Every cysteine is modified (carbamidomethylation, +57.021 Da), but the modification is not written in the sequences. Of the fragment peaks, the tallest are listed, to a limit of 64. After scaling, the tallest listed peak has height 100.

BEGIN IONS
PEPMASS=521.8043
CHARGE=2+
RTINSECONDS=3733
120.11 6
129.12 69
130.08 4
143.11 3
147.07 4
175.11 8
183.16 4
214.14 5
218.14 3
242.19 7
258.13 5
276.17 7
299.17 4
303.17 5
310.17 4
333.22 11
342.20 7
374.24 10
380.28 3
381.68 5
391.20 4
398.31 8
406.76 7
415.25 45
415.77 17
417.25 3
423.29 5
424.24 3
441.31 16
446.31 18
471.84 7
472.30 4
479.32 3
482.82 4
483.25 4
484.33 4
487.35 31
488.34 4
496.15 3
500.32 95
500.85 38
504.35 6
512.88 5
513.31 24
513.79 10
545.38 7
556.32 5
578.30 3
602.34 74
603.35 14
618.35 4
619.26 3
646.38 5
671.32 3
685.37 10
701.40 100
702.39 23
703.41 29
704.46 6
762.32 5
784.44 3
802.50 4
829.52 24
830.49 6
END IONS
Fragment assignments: y1 (175.11), b2 (214.14), y2 (303.17), b3 (342.20), y3 (374.24), y7^2 (415.25), b4-18 (423.29), b4 (441.31), y8^2 (471.84), y4 (487.35), y4+i (488.34), b5 (556.32), y5 (602.34), y5+i (603.35), y6 (701.40), y6+i (702.39), y7 (829.52), y7+i (830.49)
Peptide call: (carb)-GLKVDLAQR, probability 0.75
Precursor neutral mass: 1041.594 Da

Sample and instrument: The specimen is from Homo sapiens. Enzymatic digestion was performed using trypsin. Instrument: Orbitrap Fusion Lumos (fragmentation by HCD). Expect fragment mass errors of up to 0.5 m/z.